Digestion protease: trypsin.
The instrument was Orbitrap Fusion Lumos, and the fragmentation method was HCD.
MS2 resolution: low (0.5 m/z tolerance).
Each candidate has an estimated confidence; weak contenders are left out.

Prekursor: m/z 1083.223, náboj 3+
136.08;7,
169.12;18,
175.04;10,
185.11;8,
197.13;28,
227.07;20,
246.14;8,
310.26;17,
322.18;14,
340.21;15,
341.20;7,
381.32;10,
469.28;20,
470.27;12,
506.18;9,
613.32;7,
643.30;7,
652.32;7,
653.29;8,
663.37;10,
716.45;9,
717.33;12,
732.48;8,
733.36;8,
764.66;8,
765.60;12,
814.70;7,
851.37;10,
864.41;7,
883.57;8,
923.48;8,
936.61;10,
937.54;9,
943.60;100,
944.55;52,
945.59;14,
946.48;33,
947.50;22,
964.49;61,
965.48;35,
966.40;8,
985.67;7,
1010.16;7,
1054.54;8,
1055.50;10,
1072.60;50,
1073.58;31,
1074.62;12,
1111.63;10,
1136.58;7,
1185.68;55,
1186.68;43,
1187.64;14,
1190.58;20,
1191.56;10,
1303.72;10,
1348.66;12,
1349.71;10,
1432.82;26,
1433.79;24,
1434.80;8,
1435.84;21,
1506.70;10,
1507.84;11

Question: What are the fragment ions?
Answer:
943.60,y8
964.49,b9
1185.68,y10
944.55,y8 isotope
1072.60,y9
1186.68,y10 isotope
965.48,b9 isotope
946.48,b9-H2O
1073.58,y9 isotope
1432.82,b13
1433.79,b13 isotope
947.50,b9-H2O isotope
1435.84,y12
1190.58,b11
322.18,b3
765.60,b14^2+
1348.66,y11
1507.84,y13 isotope
175.04,y1
1349.71,y11 isotope
851.37,b8
1506.70,y13
1191.56,b11 isotope
663.37,b6
1055.50,y9-NH3
1303.72,b12
1054.54,y9-H2O
732.48,y6
246.14,y2
185.11,b2
652.32,b12^2+
136.08,immonium Y

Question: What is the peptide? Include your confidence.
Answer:
- ALHPEDTSLPELEPVIASYIEPNPEFLAR, probability 0.99

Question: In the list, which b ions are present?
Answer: b2, b3, b6, b8, b9, b11, b12, b13 and b14.

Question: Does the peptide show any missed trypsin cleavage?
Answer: No site was missed.

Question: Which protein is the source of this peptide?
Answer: ATP-dependent DNA helicase II subunit 2 (A0A913X188), residues 390 to 418.

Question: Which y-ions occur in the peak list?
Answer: y1, y2, y6, y8, y9, y10, y11, y12 and y13.